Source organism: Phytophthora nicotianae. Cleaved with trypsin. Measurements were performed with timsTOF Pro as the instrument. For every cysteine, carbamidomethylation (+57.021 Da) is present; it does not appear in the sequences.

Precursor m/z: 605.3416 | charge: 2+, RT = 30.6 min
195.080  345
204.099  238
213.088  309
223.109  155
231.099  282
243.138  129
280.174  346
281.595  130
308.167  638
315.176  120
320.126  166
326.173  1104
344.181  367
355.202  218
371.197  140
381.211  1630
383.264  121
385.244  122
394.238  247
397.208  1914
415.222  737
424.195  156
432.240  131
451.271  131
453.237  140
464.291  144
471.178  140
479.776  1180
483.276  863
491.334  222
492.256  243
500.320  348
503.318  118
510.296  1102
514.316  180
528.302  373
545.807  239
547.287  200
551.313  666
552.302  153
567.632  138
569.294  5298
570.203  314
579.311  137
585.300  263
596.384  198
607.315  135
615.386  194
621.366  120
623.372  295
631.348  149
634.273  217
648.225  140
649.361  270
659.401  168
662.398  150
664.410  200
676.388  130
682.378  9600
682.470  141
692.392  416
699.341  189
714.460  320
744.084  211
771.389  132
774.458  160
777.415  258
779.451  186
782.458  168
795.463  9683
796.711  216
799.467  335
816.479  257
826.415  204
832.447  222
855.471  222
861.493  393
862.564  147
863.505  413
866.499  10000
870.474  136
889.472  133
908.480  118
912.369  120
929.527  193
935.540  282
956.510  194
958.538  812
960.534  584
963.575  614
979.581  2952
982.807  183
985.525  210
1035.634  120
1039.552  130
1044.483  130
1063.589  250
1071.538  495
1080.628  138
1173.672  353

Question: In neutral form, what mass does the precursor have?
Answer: It comes to 1208.669 Da, via (m/z − 1.00728) × 2.

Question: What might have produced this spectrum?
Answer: ETLAILSTYAK (99%)

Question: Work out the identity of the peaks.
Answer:
213.088 → b2-18
231.099 → b2
326.173 → b3-18
344.181 → b3
381.211 → y3
385.244 → internal AILS
397.208 → b4-18
415.222 → b4
510.296 → b5-18
528.302 → b5
569.294 → y5
623.372 → b6-18
682.378 → y6
795.463 → y7
866.499 → y8
979.581 → y9
1063.589 → y10-17
1080.628 → y10

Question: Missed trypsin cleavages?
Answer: No missed cleavages.

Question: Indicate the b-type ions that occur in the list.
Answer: b2, b3, b4 and b5.

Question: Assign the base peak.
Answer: The ion y8 gives the peak at m/z 866.499; it corresponds to the last 8 residues (AILSTYAK), charge 1+.

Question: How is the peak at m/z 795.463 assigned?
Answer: Ion: y7. m/z: 795.463. Corresponds to the last 7 residues (ILSTYAK), charge 1+.